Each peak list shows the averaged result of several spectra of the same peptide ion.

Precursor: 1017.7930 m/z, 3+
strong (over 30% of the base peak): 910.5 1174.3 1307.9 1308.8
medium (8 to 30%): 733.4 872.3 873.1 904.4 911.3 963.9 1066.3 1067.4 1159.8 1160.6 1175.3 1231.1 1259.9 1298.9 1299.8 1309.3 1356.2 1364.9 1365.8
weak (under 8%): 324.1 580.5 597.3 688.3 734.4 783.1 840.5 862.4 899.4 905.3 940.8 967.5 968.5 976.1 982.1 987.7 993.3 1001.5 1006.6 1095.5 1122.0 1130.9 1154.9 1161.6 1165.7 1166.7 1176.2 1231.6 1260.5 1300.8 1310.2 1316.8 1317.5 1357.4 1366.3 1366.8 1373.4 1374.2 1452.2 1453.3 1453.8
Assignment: YC(+57.02)NPGISEPVKIENYQHC(+57.02)EPSELC(+57.02)K
Conf.: 0.99
Close rivals: none
PTMs: carbamidomethylation on C2, carbamidomethylation on C18 and carbamidomethylation on C24; Calculated monoisotopic mass: 3050.3572 Da; Bonds covered: 9 of 24; From protein: Mucin-5B (MUC5B, Q98UI9); Order not shown by the fragments: Y1-C2, P4-I6, S7-E8, P9-C18, P20-E22
Explained peaks: [(324.1, "b2"), (688.3, "b6-NH3"), (733.4, "y6"), (734.4, "y6 iso1"), (862.4, "y7"), (872.3, "y22+++ or b22-H2O+++"), (910.5, "y23+++"), (1001.5, "b9-NH3"), (1066.3, "y17++"), (1095.5, "b18++"), (1159.8, "b19++ or y9"), (1174.3, "y19++"), (1298.9, "y22-H2O++"), (1307.9, "y22++"), (1316.8, "b22++"), (1364.9, "y23++"), (1373.4, "b23++"), (1453.3, "b24++")]

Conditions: Source species: Gallus gallus. Note that fragmentation was by CID. The fragment scans are low resolution (about ±0.5 m/z).